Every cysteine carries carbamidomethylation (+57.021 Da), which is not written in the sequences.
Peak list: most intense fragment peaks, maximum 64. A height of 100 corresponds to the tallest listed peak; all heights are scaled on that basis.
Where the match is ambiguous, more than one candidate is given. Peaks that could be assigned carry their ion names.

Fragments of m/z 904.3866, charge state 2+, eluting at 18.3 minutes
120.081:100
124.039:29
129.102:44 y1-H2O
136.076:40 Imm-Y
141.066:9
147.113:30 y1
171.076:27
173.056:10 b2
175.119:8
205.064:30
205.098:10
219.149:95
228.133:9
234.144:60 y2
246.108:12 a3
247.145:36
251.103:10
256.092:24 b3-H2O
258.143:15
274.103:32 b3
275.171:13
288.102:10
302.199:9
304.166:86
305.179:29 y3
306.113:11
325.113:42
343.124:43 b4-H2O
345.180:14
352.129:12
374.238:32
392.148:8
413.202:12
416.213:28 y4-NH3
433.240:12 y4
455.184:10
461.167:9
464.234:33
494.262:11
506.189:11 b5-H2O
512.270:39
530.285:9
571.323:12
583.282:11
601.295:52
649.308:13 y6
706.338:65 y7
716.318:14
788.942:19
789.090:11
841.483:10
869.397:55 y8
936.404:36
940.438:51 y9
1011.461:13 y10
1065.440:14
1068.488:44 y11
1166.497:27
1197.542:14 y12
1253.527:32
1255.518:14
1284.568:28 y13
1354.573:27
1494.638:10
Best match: DGTSYSEGAAYGTDQASK
Confidence: 0.99
Calculated mass: 1806.7544 Da | Error: +2.3 ppm | Explained intensity: 39% | Backbone bonds with an ion: 14 of 17 | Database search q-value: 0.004 | Cleavage: one end was not made by the enzyme | Order not fixed by the main ion series: D1-G2, S4-Y5, T13-D14

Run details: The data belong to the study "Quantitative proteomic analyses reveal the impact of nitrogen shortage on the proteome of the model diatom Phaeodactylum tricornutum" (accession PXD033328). Derived from Phaeodactylum tricornutum. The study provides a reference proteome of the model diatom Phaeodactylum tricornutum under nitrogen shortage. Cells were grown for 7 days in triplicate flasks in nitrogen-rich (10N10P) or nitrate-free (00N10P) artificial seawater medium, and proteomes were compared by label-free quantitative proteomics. Recorded for this sample: strain: Pt1 CCMP2561; material: cells; time: 7 days. Protein cleavage by trypsin. The spectra come from Q Exactive HF, and fragmentation was by HCD.